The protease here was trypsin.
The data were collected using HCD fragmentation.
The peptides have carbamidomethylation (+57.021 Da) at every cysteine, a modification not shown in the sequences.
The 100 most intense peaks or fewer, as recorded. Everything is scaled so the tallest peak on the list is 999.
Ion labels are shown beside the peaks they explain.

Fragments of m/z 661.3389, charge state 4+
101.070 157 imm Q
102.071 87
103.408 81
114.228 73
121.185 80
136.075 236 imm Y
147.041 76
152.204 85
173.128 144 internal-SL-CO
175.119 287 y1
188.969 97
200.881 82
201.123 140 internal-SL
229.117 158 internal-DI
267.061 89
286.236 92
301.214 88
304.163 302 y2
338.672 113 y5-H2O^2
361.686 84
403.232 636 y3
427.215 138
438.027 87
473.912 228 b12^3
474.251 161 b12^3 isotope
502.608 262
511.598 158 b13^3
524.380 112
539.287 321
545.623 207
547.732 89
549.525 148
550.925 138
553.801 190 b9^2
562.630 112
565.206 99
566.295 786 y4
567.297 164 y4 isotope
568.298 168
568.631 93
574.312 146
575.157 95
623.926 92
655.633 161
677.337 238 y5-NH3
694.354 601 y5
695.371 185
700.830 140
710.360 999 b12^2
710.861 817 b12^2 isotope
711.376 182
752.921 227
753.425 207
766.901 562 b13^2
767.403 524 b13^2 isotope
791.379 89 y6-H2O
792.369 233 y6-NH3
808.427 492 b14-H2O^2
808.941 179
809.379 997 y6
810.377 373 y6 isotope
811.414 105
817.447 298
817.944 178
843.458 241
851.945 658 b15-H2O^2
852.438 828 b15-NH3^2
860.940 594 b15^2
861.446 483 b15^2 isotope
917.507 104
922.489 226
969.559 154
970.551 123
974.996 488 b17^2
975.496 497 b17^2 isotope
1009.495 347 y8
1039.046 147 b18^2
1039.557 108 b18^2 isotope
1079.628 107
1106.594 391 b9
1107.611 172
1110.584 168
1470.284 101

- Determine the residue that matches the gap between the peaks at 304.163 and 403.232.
  The gap equals 99.069 and corresponds to valine (V), which has a residue mass of 99.068.

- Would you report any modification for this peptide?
  The answer is no.

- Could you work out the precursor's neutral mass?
  By the relation M = (m/z − 1.00728) × 4, M is 2641.326 Da.

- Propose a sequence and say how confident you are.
  LLRFQSSHHPTDITSLDQYVER
Estimated probability: 99%
Other candidates: none

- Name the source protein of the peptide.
  Endoplasmin (HSP90B1, P14625), residues 509 to 530.

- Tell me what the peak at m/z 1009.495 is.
  The ion at m/z 1009.495 is y8, corresponding to the last 8 residues (SLDQYVER), charge 1+.

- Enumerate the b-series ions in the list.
  b9, b12, b13, b15, b17 and b18.

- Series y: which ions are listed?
  y1, y2, y3, y4, y5, y6 and y8.